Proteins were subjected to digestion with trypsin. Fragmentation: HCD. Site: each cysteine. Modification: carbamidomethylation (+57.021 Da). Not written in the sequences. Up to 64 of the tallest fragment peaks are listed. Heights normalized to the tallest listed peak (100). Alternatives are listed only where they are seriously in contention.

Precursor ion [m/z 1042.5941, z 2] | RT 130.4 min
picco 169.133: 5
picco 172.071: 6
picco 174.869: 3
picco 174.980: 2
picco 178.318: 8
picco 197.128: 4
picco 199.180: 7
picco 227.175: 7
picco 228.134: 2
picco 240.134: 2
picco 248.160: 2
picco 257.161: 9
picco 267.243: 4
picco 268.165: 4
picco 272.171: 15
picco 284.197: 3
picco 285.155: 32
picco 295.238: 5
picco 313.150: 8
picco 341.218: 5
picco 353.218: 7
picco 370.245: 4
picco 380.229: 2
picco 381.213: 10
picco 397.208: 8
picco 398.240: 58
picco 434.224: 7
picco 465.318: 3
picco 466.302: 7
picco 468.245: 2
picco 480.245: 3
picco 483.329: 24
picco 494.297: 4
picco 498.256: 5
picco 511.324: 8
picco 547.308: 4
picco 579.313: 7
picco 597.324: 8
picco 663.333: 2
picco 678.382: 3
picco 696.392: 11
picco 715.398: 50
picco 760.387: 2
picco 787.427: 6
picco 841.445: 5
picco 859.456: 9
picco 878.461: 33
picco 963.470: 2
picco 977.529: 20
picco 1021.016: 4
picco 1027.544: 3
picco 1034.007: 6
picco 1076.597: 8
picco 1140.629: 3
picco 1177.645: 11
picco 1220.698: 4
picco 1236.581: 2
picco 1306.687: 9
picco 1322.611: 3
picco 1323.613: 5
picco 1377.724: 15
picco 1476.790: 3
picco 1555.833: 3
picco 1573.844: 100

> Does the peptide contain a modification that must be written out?
None.

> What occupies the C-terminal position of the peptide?
K (lysine).

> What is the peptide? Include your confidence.
LINGIPVAETVVYPAIGETK (confidence 0.90)

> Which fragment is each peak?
{"PV-CO internal": 169.133, "NG internal": 172.071, "PV internal": 197.128, "a2": 199.180, "b2": 227.175, "IN internal": 228.134, "y2": 248.160, "GIP internal": 268.165, "ING internal": 285.155, "b3": 341.218, "a4": 370.245, "b4-H2O": 380.229, "b4-NH3": 381.213, "PVAE internal": 397.208, "b4": 398.240, "y4": 434.224, "PAIGE internal": 468.245, "a5": 483.329, "b5-NH3": 494.297, "PVAET internal": 498.256, "b5": 511.324, "y5": 547.308, "PVAETV internal": 597.324, "y7": 715.398, "y15^2": 787.427, "y8": 878.461, "y9": 977.529, "y10": 1076.597, "y11": 1177.645, "y12": 1306.687, "y13": 1377.724, "y14": 1476.790, "y15-H2O": 1555.833, "y15": 1573.844}

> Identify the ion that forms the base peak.
m/z 1573.844 is labelled y15, which refers to the last 15 residues (PVAETVVYPAIGETK), charge 1+.